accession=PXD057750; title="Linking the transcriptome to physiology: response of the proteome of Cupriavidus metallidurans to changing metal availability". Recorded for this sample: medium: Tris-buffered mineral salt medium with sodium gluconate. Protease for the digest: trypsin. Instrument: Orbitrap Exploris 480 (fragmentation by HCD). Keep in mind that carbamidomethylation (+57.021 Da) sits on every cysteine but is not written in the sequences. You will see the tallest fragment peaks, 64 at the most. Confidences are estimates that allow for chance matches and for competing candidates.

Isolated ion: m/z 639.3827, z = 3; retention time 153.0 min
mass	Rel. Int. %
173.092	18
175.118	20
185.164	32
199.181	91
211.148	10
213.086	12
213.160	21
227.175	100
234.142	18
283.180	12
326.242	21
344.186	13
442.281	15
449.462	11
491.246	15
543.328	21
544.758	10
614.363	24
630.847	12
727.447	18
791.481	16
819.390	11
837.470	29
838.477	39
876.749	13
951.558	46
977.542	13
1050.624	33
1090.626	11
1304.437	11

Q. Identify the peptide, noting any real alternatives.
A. TAALIAHIEGLVLATGIPR, confident, 99%

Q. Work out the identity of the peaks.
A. 173.092: b2+ | 175.118: y1+ | 326.242: int LVL | 442.281: y4+ | 543.328: y5+ | 614.363: y6+ | 727.447: y7+ | 791.481: b8+ | 977.542: b10+ | 1090.626: b11+

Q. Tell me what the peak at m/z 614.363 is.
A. The signal at m/z 614.363 corresponds to y6+, namely the last 6 residues (ATGIPR), charge 1+.

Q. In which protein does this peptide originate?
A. Iron-containing alcohol dehydrogenase (Rmet_4943, Q1LDH1), residues 321 to 339.